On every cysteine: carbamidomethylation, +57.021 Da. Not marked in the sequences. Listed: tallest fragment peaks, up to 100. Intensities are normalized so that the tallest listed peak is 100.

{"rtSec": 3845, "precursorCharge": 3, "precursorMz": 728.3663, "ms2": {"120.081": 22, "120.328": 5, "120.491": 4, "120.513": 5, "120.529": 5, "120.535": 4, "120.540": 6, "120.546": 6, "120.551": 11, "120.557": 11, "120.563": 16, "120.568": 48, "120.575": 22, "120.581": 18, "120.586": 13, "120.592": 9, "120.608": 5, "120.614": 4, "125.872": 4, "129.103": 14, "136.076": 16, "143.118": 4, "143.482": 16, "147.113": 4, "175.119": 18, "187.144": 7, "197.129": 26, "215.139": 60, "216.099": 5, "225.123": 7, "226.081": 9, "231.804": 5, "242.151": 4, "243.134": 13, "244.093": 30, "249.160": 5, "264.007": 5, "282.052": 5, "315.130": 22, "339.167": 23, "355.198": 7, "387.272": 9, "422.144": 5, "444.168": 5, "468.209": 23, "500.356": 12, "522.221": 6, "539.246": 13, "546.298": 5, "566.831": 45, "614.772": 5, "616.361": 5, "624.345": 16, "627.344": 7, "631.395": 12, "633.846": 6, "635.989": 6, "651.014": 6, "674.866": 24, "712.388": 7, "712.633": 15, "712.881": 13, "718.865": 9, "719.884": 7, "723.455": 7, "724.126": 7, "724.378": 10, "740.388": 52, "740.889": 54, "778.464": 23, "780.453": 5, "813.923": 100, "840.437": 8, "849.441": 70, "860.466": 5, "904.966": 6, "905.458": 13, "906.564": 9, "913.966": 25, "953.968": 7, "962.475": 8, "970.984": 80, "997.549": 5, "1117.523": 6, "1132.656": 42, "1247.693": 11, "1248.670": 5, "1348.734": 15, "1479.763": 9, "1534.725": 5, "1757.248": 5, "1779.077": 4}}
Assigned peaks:
* 175.119 = y1
* 387.272 = y3
* 500.356 = y4
* 631.395 = y5
* 778.464 = y6
* 906.564 = y7
* 1132.656 = y9
* 566.831 = y9++
* 1247.693 = y10
* 624.345 = y10++
* 1348.734 = y11
* 674.866 = y11++
* 1479.763 = y12
* 740.388 = y12++
* 813.923 = y13++
* 849.441 = y14++
* 913.966 = y15++
* 970.984 = y16++
* 243.134 = b2
* 840.437 = y14-H2O++
* 904.966 = y15-H2O++
* 905.458 = y15-NH3++
* 962.475 = y16-NH3++
* 225.123 = b2-H2O
* 339.167 = b3-H2O
* 468.209 = b4-H2O
* 539.246 = b5-H2O
* 215.139 = a2
* 216.099 = int NE-CO
* 226.081 = int NE-H2O
* 244.093 = int NE
* 315.130 = int NEA
* 355.198 = int PEK
* 120.081 = imm(F)
* 740.889 = y12++ M+1
Rank 1: EINEAFMTDPEKFMLLVR
Match confidence: 0.99
Modifications: none | Chemical formula: C98H155N23O29S2 | Share of listed intensity explained: 65% | Bond coverage: 14 of 17 | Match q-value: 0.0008

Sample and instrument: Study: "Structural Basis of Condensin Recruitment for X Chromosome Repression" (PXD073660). The sample analysed here came from Caenorhabditis elegans. Experimental condition: treatment: BS3 cross-linking; dose: 0.5 mM BS3; extract: in-gel trypsin digest of cross-linked bands. The proteins had been digested by trypsin. Tandem mass spectra were obtained on Orbitrap Ascend.